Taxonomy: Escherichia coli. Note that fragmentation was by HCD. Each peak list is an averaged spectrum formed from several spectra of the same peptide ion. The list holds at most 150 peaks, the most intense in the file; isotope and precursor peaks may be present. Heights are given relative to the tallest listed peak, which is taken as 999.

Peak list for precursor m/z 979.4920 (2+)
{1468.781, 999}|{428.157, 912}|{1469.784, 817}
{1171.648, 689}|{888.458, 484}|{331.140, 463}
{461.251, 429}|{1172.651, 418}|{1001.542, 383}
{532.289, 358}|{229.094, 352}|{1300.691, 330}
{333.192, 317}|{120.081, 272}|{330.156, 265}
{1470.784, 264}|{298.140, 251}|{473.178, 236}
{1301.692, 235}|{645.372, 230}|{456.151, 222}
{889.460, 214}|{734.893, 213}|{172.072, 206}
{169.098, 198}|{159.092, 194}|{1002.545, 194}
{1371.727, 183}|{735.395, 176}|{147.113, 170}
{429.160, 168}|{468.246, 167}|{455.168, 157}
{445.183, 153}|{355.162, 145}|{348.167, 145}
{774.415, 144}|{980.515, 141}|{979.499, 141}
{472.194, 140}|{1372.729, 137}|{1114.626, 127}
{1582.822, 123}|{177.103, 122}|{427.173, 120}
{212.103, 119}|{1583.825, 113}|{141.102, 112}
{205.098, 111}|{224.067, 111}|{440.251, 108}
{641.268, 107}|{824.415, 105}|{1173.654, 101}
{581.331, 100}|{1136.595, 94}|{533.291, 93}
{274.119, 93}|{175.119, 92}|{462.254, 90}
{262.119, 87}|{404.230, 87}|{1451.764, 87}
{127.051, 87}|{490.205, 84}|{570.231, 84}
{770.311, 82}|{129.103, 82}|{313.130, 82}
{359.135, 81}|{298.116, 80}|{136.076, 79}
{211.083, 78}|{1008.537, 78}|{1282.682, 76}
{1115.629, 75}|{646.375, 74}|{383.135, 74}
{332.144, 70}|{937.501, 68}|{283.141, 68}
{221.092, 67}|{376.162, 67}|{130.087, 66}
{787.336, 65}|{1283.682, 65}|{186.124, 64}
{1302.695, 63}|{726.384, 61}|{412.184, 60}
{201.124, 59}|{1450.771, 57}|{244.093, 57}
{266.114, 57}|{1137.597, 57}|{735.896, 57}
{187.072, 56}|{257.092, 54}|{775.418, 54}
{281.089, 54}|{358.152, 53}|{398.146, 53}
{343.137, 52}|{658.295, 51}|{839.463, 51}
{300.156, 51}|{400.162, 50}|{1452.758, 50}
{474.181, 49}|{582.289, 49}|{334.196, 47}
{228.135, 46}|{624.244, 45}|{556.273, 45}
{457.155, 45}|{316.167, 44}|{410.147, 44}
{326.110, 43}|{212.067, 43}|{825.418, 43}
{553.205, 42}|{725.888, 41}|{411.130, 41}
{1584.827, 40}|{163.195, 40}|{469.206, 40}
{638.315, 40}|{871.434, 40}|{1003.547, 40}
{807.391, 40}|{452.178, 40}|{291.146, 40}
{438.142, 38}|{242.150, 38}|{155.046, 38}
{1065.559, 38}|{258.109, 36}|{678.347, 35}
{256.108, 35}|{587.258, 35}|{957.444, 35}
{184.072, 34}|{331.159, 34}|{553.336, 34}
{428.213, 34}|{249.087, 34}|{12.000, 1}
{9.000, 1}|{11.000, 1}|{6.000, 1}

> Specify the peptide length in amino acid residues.
It contains 19 residues.

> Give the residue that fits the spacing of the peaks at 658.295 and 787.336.
They sit 129.041 apart, and that matches glutamate (E) (residue mass 129.043).

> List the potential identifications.
GNGFNPAEGLINELAGAWK 0.99

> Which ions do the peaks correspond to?
* 147.11 = y1
* 333.19 = y2
* 404.23 = y3
* 461.25 = y4
* 532.29 = y5
* 645.37 = y6
* 774.42 = y7
* 888.46 = y8
* 1001.54 = y9
* 1114.63 = y10
* 1171.65 = y11
* 1300.69 = y12
* 1371.73 = y13
* 1468.78 = y14
* 734.89 = y14^2
* 1582.82 = y15
* 172.07 = b2
* 229.09 = b3
* 376.16 = b4
* 490.21 = b5
* 587.26 = b6
* 658.30 = b7
* 787.34 = b8
* 957.44 = b10
* 129.10 = y1-18
* 130.09 = y1-17
* 316.17 = y2-17
* 871.43 = y8-17
* 1282.68 = y12-18
* 1450.77 = y14-18
* 1451.76 = y14-17
* 725.89 = y14-18^2
* 726.38 = y14-17^2
* 155.05 = b2-17
* 211.08 = b3-18
* 212.07 = b3-17
* 358.15 = b4-18
* 359.14 = b4-17
* 472.19 = b5-18
* 473.18 = b5-17
* 570.23 = b6-17
* 641.27 = b7-17
* 770.31 = b8-17
* 348.17 = a4
* 979.50 = prec^2
* 141.10 = int. PA-28
* 169.10 = int. PA
* 177.10 = int. GF-28
* 187.07 = int. EG
* 205.10 = int. GF
* 212.10 = int. NP
* 228.14 = int. IN
* 242.15 = int. LAG
* 244.09 = int. NE
* 258.11 = int. AEG
* 262.12 = int. FN
* 283.14 = int. NPA
* 298.14 = int. PAE
* 300.16 = int. EGL
* 355.16 = int. PAEG
* 412.18 = int. NPAE
* 428.21 = int. NELA
* 468.25 = int. PAEGL
* 581.33 = int. PAEGLI
* 120.08 = F immonium
* 159.09 = W immonium
* 334.20 = y2+i
* 462.25 = y4+i
* 474.18 = b5-17+i
* 533.29 = y5+i
* 646.38 = y6+i
* 735.40 = y14^2+i
* 735.90 = y14^2+2i
* 775.42 = y7+i
* 889.46 = y8+i
* 1002.55 = y9+i
* 1003.55 = y9+2i
* 1115.63 = y10+i
* 1172.65 = y11+i
* 1173.65 = y11+2i
* 1283.68 = y12-18+i
* 1301.69 = y12+i
* 1302.70 = y12+2i
* 1372.73 = y13+i
* 1452.76 = y14-17+i
* 1469.78 = y14+i
* 1470.78 = y14+2i
* 1583.83 = y15+i
* 1584.83 = y15+2i

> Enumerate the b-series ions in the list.
b2, b3, b4, b5, b6, b7, b8 and b10.

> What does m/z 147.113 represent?
It is y1 at m/z 147.113: the last residue (K), charge 1+.

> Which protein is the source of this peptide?
Bifunctional glutathionylspermidine synthetase/amidase (gss, P0AES0), residues 356 to 374.

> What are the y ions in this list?
y1, y2, y3, y4, y5, y6, y7, y8, y9, y10, y11, y12, y13, y14 and y15.